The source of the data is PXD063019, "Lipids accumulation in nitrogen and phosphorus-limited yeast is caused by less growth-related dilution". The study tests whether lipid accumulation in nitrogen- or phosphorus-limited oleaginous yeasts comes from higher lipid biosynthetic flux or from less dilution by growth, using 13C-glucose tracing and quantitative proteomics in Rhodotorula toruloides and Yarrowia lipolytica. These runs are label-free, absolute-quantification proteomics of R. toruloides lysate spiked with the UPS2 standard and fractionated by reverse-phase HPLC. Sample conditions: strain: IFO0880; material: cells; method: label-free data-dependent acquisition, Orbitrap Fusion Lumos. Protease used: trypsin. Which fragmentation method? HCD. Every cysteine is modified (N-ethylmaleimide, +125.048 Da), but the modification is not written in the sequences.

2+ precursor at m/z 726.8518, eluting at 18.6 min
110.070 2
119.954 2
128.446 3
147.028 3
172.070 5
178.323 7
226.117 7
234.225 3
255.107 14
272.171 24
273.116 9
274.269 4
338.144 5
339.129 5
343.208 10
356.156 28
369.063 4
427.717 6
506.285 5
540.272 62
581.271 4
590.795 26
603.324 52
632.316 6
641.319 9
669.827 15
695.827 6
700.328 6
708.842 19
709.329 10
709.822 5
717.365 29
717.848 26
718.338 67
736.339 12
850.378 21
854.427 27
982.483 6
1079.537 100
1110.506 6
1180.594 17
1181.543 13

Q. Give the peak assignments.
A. 272.171: y2, 343.208: y3, 603.324: y5, 717.365: y6, 854.427: y7, 427.717: y7^2, 982.483: y8, 1079.537: y9, 540.272: y9^2, 1180.594: y10, 590.795: y10^2, 641.319: y11^2, 669.827: y12^2, 172.070: b2, 273.116: b3, 736.339: b7, 850.378: b8, 1110.506: b10, 1181.543: b11, 632.316: y11-18^2, 255.107: b3-18, 356.156: b4-18, 581.271: b6-18, 717.848: precursor-18^2, 718.338: precursor-17^2, 226.117: PQ internal, 110.070: immonium H

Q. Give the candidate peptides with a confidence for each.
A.
#1 NGTTPQHNPYAPR, 0.99